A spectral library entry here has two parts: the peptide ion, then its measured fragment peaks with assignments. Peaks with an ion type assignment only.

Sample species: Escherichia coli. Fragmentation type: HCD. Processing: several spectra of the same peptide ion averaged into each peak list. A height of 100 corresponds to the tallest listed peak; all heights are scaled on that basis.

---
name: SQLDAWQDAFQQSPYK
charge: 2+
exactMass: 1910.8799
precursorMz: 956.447
mz: [136.076, 147.113, 159.092, 199.072, 201.123, 216.098, 229.118, 233.130, 261.123, 300.155, 310.177, 329.183, 407.230, 444.210, 494.264, 497.236, 515.249, 605.300, 622.322, 701.324, 733.356, 750.378, 840.390, 897.447, 968.485, 1015.444, 1083.513, 1194.552, 1211.573, 1397.649, 1468.687, 1469.684, 1583.715]
rel: [33, 19, 41, 11, 13, 100, 18, 13, 10, 13, 11, 16, 47, 15, 37, 13, 19, 16, 19, 13, 22, 19, 10, 26, 32, 16, 47, 28, 40, 32, 16, 18, 14]
label: ["Y immonium", "y1", "W immonium", "b2-NH3", "internal-LD-CO", "b2", "internal-LD", "internal-PY-CO", "internal-PY", "internal-LDA", "y2", "b3", "y3", "b4", "y4", "b5-H2O", "b5", "y5-NH3", "y5", "b6", "y6-NH3", "y6", "y14-NH3(2+)", "y7", "y8", "b9", "y9", "y10-NH3", "y10", "y11", "y12", "y12 iso1", "y13"]
Conf.: 99%